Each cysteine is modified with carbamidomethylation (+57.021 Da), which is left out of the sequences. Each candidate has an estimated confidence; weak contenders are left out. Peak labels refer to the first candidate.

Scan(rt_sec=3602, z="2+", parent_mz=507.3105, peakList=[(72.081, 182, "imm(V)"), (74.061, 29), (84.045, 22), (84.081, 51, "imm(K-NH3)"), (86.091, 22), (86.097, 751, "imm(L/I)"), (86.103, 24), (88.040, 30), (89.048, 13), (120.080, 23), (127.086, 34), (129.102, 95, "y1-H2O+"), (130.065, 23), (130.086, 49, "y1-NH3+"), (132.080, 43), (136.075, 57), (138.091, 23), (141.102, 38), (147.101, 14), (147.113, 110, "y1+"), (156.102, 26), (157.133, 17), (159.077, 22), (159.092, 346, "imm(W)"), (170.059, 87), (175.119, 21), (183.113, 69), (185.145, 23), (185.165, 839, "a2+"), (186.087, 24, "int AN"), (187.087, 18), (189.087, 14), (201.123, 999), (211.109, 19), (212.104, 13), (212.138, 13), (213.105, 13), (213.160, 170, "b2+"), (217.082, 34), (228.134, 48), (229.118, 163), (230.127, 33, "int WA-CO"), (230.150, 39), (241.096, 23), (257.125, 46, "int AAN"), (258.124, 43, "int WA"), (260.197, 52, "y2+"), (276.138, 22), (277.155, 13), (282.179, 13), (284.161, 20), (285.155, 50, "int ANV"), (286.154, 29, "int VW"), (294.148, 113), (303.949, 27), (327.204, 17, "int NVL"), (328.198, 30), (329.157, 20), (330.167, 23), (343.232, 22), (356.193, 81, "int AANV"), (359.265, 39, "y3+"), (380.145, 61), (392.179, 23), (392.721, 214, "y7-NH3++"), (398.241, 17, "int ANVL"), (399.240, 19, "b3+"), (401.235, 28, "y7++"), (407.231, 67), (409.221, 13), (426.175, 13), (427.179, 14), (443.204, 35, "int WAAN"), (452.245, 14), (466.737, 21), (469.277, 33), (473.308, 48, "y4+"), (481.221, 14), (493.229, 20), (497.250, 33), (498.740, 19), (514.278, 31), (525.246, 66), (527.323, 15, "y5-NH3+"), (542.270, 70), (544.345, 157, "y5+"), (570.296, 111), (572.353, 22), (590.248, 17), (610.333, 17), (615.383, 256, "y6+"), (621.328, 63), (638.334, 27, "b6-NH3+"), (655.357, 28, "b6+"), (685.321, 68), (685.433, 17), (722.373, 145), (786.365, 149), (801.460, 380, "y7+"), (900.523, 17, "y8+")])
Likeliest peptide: LVWAANVLK - 0.99
Modified residues: none | Elemental formula: C49H80N12O11 | Calculated mass: 1012.6070 Da | Mass error: -0.5 ppm | Matched intensity: 55% | Backbone bonds with an ion: 8 of 8 | Species: Mus musculus

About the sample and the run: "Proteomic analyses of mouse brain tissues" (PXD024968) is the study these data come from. Origin (species): Mus musculus. Tissue proteins run briefly into an SDS-PAGE gel, single band excised, trypsin digested; label-free shotgun LC-MS/MS on a Q Exactive HF; Mascot search against mouse SwissProt. The protein sample was treated with trypsin for digestion. Data were collected with HCD fragmentation on Q Exactive HF.